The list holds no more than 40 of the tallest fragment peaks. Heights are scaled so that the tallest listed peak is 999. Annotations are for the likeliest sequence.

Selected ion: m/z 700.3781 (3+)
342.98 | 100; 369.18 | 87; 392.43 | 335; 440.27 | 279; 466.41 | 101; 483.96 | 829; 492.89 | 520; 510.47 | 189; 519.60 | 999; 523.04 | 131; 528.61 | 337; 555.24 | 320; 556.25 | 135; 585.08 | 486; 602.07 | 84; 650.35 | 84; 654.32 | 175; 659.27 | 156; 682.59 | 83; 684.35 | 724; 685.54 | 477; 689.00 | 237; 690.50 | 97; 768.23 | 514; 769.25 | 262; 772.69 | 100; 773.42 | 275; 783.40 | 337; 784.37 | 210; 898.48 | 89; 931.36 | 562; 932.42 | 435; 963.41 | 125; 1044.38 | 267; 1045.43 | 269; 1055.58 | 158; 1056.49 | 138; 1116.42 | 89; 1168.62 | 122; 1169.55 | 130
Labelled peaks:
369.18 y3
440.27 y4
555.24 y5
654.32 y6
768.23 y7
931.36 y8
466.41 y8(2+)
1044.38 y9
523.04 y9(2+)
602.07 y11(2+)
659.27 y12(2+)
684.35 b6
783.40 b7
392.43 b7(2+)
492.89 b9(2+)
1055.58 b10
528.61 b10(2+)
1168.62 b11
585.08 b11(2+)
773.42 b14(2+)
963.41 b18(2+)
483.96 b9-H2O(2+)
556.25 y5 iso1
769.25 y7 iso1
784.37 b7 iso1
Leading candidate: [+229.1629]-AVAGGVVNSALYNVDAGHR
Probability: 99%
Other possibilities: none
Modifications: a TMT 6/10/11-plex tag on the N-terminus; Molecular formula: C88[13C]4H148N27[15N]O28; Calculated monoisotopic mass: 2098.1122 Da; Share of listed intensity explained: 68%; Bond coverage: 12 of 18; Source protein: Prohibitin 1 (Phb1, P67778); Residues: 17-35; Precursor neutral mass: 2098.112 Da; Peptide ends: one end was not made by the enzyme

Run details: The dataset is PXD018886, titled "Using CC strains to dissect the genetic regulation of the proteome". The sample material stems from Mus musculus. The sample: material: liver; strain: Collaborative Cross inbred strains (mixed); mixed: 10 Collaborative Cross mice of both sexes plus pooled reference channel. The digesting enzyme was trypsin. Instrument used: Orbitrap Fusion Lumos. Fragmentation used: CID. The fragment scans are low resolution (about ±0.5 m/z).